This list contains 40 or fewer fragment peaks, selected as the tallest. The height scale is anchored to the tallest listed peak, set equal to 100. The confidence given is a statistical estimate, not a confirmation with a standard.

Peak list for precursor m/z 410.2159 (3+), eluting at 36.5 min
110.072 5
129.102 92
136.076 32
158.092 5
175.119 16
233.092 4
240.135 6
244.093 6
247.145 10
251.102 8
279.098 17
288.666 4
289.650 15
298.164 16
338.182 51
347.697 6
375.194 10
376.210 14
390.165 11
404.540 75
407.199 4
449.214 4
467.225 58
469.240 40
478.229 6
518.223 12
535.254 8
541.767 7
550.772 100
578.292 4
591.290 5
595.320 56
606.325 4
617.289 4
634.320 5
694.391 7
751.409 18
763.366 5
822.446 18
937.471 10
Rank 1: KYDAGVKEYR (99%)
Calculated mass: 1227.6248 Da | Mass error: +0.9 ppm | Residues whose order the peaks leave open: none
Annotation: 175.119 y1, 338.182 y2, 467.225 y3, 595.320 y4, 298.164 y4 2+, 694.391 y5, 347.697 y5 2+, 751.409 y6, 376.210 y6 2+, 822.446 y7, 937.471 y8, 469.240 y8 2+, 550.772 y9 2+, 478.229 b4, 535.254 b5, 634.320 b6, 158.092 y1-NH3, 449.214 y3-H2O, 578.292 y4-NH3, 289.650 y4-NH3 2+, 541.767 y9-H2O 2+, 390.165 b3-NH3, 518.223 b5-NH3, 617.289 b6-NH3, 606.325 a6, 404.540 prec-NH3 3+, 244.093 internal DAG, 251.102 internal YD-CO, 279.098 internal YD, 136.076 Imm-Y

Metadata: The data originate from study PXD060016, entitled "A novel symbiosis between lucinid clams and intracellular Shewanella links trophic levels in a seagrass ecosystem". Metaproteomic study of gill tissue from the lucinid clam Loripes orbiculatus collected in intertidal seagrass meadows at two sites, characterising the sulfur-oxidizing symbiont and a novel intracellular Shewanella symbiont. Twenty specimens (10 per site) were analysed. The sample: organism: Loripes orbiculatus with symbionts (Candidatus Thiodiazotropha taylori, Shewanella sp.); material: gill tissue; setting: intertidal seagrass sediment. Proteins were proteolysed with trypsin. Instrument = Q Exactive HF; fragmentation = HCD.